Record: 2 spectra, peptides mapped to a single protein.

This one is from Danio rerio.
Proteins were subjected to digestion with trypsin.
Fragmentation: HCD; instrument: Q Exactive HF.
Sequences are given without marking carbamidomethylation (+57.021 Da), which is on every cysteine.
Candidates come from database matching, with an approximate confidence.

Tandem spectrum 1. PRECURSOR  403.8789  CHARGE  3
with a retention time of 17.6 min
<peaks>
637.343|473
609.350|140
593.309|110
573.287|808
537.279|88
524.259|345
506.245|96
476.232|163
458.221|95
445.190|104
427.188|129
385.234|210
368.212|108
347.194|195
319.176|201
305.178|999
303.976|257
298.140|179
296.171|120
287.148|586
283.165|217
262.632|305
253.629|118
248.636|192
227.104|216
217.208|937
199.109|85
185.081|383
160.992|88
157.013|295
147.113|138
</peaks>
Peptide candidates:
1) HRETIPEAEK, confident, 99%
Peak annotations: 147.113: y(1); 199.109: internal-PE-CO; 227.104: internal-PE; 253.629: b(4)-H2O^2+; 262.632: b(4)^2+; 287.148: y(5)^2+; 298.140: internal-PEA; 319.176: b(5)^2+; 347.194: y(3); 458.221: y(4)-H2O; 476.232: y(4); 506.245: b(4)-H2O; 524.259: b(4); 573.287: y(5); 609.350: a(5); 637.343: b(5)

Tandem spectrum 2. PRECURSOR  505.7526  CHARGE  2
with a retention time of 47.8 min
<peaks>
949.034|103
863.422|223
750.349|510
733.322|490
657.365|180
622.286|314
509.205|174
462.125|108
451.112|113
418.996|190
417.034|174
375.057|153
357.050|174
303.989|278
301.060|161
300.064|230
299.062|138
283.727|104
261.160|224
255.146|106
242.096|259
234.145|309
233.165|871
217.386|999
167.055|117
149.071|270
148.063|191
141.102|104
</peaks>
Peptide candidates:
1) FLQLCDSK, confident, 99%
Peak annotations: 233.165: a(2); 234.145: y(2); 261.160: b(2); 509.205: y(4); 622.286: y(5); 733.322: y(6)-NH3; 750.349: y(6); 863.422: y(7)

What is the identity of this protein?
2-oxoadipate dehydrogenase complex component E1 (dhtkd1, Q5PRA2).

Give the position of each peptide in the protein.
FLQLCDSK (717-724), HRETIPEAEK (820-829).

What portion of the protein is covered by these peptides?
2% of the protein: 18 of 920 residues.